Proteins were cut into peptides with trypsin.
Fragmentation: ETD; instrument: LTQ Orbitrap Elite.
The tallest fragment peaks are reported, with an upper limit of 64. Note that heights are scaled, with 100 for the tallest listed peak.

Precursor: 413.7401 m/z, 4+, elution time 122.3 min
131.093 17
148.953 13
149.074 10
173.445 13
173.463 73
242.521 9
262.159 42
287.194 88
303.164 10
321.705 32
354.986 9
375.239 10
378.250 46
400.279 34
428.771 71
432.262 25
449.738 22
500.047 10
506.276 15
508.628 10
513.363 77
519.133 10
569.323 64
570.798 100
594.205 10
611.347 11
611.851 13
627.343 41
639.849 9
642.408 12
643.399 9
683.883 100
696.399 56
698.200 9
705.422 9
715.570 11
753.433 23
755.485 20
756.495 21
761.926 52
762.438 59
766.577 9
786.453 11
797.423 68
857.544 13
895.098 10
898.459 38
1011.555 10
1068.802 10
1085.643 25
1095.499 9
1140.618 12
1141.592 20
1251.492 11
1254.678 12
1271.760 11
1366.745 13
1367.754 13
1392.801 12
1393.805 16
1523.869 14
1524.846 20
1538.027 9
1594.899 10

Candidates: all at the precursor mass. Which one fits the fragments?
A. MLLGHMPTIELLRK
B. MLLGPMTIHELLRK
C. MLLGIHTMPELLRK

A, i.e. MLLGHMPTIELLRK. Ion types: c and z; matched: 27 for A, 20 for B and 20 for C.

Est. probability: 99%
Peak labels: 131.093 -> z1 | 287.194 -> z2 | 400.279 -> z3 | 513.363 -> z4 | 642.408 -> z5 | 321.705 -> z5^2 | 755.485 -> z6 | 378.250 -> z6^2 | 428.771 -> z7^2 | 611.347 -> z10^2 | 639.849 -> z11^2 | 696.399 -> z12^2 | 149.074 -> c1 | 262.159 -> c2 | 375.239 -> c3 | 432.262 -> c4 | 569.323 -> c5 | 797.423 -> c7 | 898.459 -> c8 | 449.738 -> c8^2 | 1011.555 -> c9 | 506.276 -> c9^2 | 570.798 -> c10^2 | 627.343 -> c11^2 | 1366.745 -> c12 | 683.883 -> c12^2 | 761.926 -> c13^2 | 756.495 -> z6+1 | 857.544 -> z7+1 | 1085.643 -> z9+1 | 1392.801 -> z12+1 | 611.851 -> z10^2 isotope | 1367.754 -> c12 isotope | 1393.805 -> z12+1 isotope